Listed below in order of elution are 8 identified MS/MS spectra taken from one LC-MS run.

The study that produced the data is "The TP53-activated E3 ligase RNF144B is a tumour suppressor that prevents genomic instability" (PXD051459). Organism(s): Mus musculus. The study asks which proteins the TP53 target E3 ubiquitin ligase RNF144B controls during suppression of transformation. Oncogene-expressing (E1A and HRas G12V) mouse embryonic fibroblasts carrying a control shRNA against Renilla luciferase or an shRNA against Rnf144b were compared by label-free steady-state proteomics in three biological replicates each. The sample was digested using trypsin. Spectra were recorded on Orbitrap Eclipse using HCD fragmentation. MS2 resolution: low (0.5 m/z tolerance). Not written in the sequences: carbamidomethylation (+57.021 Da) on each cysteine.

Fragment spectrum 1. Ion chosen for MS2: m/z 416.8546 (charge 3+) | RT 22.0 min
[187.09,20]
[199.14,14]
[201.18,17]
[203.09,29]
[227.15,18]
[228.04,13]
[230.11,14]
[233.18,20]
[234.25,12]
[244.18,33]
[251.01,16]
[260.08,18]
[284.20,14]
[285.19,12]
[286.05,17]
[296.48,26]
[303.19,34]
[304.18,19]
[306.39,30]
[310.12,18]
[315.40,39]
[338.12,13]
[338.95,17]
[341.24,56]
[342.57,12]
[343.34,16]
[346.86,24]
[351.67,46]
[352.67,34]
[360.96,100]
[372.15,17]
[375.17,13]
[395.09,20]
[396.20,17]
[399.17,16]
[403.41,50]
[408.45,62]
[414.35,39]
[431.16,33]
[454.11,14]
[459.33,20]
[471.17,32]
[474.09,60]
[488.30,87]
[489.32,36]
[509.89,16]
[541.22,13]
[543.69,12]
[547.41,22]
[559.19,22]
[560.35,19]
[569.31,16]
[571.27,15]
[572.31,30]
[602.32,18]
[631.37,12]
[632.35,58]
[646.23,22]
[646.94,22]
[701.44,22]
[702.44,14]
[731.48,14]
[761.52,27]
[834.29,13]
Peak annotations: 303.19 y2 +RK, 632.35 y5 +DVD, 761.52 y6 +E, 488.30 b4, 284.20 b2-H2O, 474.09 b8^2 or y8^2, 489.32 b4 iso1
Interpretation: WDADEDVDRK, 90%
PTMs: none
Protein match: Glucose-induced degradation protein 4 homolog (Gid4, Q9CPY6)

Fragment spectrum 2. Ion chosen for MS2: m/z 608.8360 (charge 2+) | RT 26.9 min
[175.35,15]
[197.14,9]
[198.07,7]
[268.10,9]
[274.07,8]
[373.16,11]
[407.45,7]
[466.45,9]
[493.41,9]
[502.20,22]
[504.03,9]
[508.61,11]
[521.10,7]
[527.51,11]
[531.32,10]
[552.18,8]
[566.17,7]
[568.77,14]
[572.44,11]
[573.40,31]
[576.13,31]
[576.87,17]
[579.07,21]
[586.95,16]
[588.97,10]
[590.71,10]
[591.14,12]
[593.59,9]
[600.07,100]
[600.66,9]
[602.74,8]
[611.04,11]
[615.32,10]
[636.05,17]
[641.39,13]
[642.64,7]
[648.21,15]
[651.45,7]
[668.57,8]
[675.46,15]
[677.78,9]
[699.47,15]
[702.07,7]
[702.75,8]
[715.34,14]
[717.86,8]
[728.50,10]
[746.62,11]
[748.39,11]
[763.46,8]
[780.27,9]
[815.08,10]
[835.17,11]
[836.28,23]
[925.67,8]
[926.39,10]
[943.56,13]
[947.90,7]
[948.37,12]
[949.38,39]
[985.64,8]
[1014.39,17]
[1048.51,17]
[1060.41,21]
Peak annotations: 274.07 y2 +VR, 715.34 y6, 1060.41 y9 +SEE, 373.16 b3 +RSE, 502.20 b4 +E, 615.32 b5 +L, 728.50 b6 +L, 943.56 b8 +SQ, 926.39 b8-NH3, 600.07 precursor-H2O^2
Interpretation: RSEELLSQVR, 99%
PTMs: none
Protein match: Centrosomal protein of 55 kDa (Cep55, Q8BT07)

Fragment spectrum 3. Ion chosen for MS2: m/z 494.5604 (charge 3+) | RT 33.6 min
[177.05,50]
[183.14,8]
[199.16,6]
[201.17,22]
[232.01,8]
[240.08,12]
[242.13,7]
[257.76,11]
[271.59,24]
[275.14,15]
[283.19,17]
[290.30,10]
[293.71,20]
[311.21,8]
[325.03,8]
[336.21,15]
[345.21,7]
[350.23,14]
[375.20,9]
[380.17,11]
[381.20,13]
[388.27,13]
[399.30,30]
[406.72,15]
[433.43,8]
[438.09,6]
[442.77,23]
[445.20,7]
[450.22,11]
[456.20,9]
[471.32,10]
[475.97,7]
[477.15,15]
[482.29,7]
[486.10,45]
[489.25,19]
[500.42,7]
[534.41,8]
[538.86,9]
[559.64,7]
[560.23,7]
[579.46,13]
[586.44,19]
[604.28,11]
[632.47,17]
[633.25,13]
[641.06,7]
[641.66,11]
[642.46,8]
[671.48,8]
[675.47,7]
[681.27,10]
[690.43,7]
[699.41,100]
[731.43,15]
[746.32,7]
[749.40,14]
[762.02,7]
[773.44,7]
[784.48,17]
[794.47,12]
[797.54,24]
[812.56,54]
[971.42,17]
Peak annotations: 232.01 y2 +GR, 797.54 y7, 399.30 y7^2, 442.77 y8^2 +S, 971.42 y9 +S, 486.10 y9^2, 559.64 y10^2 +F, 641.66 y11^2 +Y, 201.17 b2 +SI, 183.14 b2-H2O, 336.21 a3, 456.20 y4 or b8^2
Interpretation: SIYFSSPEDHSGR, 99%
PTMs: none
Protein match: DNA-3-methyladenine glycosylase (Mpg, Q04841)

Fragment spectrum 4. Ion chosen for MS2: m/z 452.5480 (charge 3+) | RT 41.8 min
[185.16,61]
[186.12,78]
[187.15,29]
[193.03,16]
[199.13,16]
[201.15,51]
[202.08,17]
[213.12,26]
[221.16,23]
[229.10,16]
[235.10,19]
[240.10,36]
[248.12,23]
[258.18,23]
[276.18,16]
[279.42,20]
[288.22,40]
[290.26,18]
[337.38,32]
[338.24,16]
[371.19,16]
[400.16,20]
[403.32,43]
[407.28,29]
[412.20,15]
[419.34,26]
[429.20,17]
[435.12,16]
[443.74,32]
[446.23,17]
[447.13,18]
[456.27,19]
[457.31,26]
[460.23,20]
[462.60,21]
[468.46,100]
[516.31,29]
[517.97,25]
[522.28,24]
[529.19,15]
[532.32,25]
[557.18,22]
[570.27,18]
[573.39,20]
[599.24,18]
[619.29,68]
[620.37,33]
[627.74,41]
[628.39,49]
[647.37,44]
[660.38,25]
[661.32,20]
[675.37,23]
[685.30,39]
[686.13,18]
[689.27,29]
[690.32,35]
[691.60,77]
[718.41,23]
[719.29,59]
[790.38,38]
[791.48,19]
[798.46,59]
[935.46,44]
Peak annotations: 276.18 y2 +EK, 407.28 y3 +M, 522.28 y4 +D, 685.30 y5 +Y, 798.46 y6 +I, 935.46 y7 +H, 468.46 y7^2, 517.97 y8^2 +V, 599.24 y9^2 +Y, 627.74 y10^2 +G, 258.18 y2-H2O, 400.16 y9^3 or y6^2, 686.13 y5 iso1
Interpretation: TGYVHIYDMEK, 99%
PTMs: none
Protein match: Kelch-like protein 22 (Klhl22, Q99JN2)

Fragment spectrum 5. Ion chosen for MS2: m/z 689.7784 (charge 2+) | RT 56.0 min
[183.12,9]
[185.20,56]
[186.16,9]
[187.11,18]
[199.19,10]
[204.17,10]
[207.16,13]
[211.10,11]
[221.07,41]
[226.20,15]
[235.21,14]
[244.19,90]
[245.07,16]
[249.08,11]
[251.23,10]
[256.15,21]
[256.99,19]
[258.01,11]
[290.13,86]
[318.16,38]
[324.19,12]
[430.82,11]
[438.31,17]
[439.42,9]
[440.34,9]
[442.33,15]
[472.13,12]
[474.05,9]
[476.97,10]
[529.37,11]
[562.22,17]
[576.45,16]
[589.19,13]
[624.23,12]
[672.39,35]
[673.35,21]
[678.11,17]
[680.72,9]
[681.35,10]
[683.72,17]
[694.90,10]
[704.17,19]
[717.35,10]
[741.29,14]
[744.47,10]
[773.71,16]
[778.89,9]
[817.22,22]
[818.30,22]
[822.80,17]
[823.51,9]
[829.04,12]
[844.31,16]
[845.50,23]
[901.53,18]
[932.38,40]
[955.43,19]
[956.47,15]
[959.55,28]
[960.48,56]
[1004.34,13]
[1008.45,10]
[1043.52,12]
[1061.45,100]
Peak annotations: 244.19 y2 +PK, 589.19 y5 +DDD, 704.17 y6 +D, 932.38 y8 +DL, 1061.45 y9 +E, 624.23 y10^2 +W, 318.16 b2 +MW, 562.22 b4 +ED, 226.20 y2-H2O, 290.13 a2, 680.72 precursor-H2O^2
Interpretation: MWEDLDDDDPK, 99%
PTMs: none
Protein match: WD repeat and HMG-box DNA-binding protein 1 (Wdhd1, P59328)

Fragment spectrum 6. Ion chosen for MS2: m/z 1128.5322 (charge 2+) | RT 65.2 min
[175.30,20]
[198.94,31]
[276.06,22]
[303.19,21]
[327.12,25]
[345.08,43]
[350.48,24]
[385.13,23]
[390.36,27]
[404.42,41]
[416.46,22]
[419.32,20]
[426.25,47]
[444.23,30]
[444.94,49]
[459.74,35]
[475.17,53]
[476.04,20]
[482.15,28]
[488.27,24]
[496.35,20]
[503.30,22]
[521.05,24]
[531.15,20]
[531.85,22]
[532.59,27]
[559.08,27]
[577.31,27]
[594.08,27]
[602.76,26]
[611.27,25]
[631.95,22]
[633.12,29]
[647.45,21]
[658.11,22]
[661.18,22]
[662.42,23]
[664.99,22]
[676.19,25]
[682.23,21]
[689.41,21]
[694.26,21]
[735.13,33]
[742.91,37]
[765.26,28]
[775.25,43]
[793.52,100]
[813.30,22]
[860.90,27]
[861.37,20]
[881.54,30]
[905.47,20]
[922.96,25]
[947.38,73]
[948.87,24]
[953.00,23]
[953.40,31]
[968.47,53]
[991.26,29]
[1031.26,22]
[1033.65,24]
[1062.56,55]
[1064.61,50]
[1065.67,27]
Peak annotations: 175.30 y1 +R, 303.19 y2 +Q, 404.42 y3 +T, 475.17 y4 +A, 689.41 y6 +LT, 947.38 y9 +GSN, 1062.56 y10 +D, 531.85 y10^2, 1064.61 y19^2, 345.08 b4, 444.23 b5 +V, 531.15 b6 +S, 694.26 b7 +Y, 793.52 b8 +V, 327.12 b4-H2O, 426.25 b5-H2O, 775.25 b8-H2O, 503.30 a6, 765.26 a8, 676.19 b7-H2O or y12^2, 476.04 y4 iso1
Interpretation: AGDTVSYVICQDGSNLTATQR, 99%
PTMs: only the fixed ones
Protein match: DNA polymerase alpha catalytic subunit (Pola1, P33609)

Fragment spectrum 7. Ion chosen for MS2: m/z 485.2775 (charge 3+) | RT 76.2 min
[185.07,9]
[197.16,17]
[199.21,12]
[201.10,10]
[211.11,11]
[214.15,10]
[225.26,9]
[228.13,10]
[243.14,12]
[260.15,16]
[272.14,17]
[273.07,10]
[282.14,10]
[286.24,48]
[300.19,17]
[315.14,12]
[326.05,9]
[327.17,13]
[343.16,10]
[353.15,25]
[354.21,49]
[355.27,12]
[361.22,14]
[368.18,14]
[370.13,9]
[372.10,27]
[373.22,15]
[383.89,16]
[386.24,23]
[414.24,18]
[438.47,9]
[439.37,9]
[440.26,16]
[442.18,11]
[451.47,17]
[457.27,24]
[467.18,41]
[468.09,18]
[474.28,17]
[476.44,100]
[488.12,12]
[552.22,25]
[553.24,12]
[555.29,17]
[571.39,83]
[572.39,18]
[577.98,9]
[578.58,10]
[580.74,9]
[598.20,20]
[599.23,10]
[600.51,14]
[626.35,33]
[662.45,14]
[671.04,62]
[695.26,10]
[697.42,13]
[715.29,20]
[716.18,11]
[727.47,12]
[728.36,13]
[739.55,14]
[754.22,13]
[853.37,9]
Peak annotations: 361.22 y3 +VSR, 474.28 y4 +L, 571.39 y5 +P, 286.24 y5^2, 577.98 y12^2, 671.04 y13^2 +W, 300.19 b2 +LW, 555.29 b5 +PTG, 626.35 b6 +A, 457.27 y4-NH3, 282.14 b2-H2O, 572.39 y5 iso1
Interpretation: LWPTGASAVPLVSR, 99%
PTMs: none
Protein match: Receptor-interacting serine/threonine-protein kinase 3 (Ripk3, Q9QZL0)

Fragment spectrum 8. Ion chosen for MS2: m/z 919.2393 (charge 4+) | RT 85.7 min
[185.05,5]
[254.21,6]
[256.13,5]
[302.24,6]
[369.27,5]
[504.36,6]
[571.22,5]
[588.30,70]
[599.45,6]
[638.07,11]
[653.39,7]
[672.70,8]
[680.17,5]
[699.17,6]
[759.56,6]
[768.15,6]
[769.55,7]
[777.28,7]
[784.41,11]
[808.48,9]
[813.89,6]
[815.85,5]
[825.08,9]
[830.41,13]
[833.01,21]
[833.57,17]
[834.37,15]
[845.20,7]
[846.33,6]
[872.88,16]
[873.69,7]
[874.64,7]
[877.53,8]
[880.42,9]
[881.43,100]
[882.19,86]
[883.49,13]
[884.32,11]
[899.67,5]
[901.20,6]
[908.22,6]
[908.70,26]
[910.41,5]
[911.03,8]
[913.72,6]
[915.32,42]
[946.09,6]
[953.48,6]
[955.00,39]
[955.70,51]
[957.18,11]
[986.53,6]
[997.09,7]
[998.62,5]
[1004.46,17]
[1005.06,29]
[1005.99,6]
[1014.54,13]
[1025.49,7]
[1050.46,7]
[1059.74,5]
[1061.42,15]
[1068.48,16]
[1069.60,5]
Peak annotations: 830.41 y8, 986.53 y9 +R, 784.41 y16^2, 833.01 y17^2 +P, 881.43 y18^2 +P, 588.30 y18^3, 955.00 y19^2 +F, 1004.46 y20^2 +V, 1061.42 y21^2 +L, 808.48 y24^3 +PGF, 256.13 b2 +VR, 880.42 b8, 1068.48 b10 +ST, 883.49 b17^2, 957.18 b18^2 +F, 1050.46 b10-H2O, 872.88 y18-NH3^2 or y18-H2O^2, 1069.60 b10 iso1
Interpretation: VRPVLEGESTPSPGFLVFPPGPAGPSDRPTGLSLSR, 90%
PTMs: none